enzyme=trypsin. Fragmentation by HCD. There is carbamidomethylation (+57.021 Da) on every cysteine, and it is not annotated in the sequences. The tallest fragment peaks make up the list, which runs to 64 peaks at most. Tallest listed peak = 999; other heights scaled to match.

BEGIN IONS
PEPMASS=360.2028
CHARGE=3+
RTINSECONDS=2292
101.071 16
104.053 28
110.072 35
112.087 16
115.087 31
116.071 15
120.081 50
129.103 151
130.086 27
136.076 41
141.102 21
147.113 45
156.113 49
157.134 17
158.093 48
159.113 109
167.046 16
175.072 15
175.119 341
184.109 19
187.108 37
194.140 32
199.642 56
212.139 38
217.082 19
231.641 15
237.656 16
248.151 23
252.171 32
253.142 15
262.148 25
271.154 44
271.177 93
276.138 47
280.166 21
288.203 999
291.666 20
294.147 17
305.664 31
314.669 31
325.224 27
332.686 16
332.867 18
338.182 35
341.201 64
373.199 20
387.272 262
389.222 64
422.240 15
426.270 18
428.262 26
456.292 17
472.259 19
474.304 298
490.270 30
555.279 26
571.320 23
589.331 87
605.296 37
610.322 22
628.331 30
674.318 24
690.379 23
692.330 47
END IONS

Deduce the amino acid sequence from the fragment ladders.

The precursor has m/z 360.2028 and charge 3+, which gives a neutral mass of 1077.587 Da.

Reading the y ions from the C-terminus, with water plus a proton (19.018) as the start:
y1 175.119: +156.101 = R
y2 288.203: +113.084 = L/I
y3 387.272: +99.069 = V
y4 474.304: +87.032 = S
y5 589.331: +115.027 = D
y6 690.379: +101.048 = T
The whole peptide (MH+) lies 388.21 above the last y ion, matching an unread stretch

The b ladder begins at 1.007 (a proton) and is read from the N-terminus:
b2 276.138: +275.131 = a gap (could be F + Q, or K + M(+15.99), in either order)
b3 389.222: +113.084 = L/I
b4 490.270: +101.048 = T
b5 605.296: +115.026 = D
b6 692.330: +87.034 = S
MH+ less water exceeds the last b ion by 368.25, corresponding to an unread stretch

The steps fix <275.131>LTDSVLR, where a mass stands for residues that they leave open. Mass does not tell L from I, so L stands for either.

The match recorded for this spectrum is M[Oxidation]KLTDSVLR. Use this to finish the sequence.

M[Oxidation]K accounts for the 275.131 gap (calc. 275.130).
Peptide mass: 1077.585 Da (calculated).

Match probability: 98%
Peak assignments: 104.053 [M immonium], 112.087 [R-NH3 immonium], 158.093 [y1-NH3], 159.113 [int(SV-CO)], 175.119 [y1], 187.108 [int(SV)], 194.140 [y3(2+)], 212.139 [b2-CH4SO], 217.082 [int(TD)], 237.656 [y4(2+)], 271.177 [y2-NH3], 276.138 [b2], 288.203 [y2], 294.147 [b5-H2O(2+)], 325.224 [b3-CH4SO], 387.272 [y3], 389.222 [b3], 426.270 [b4-CH4SO], 456.292 [y4-H2O], 472.259 [b4-H2O], 474.304 [y4], 490.270 [b4], 571.320 [y5-H2O], 589.331 [y5], 605.296 [b5], 628.331 [b6-CH4SO], 674.318 [b6-H2O], 690.379 [y6], 692.330 [b6]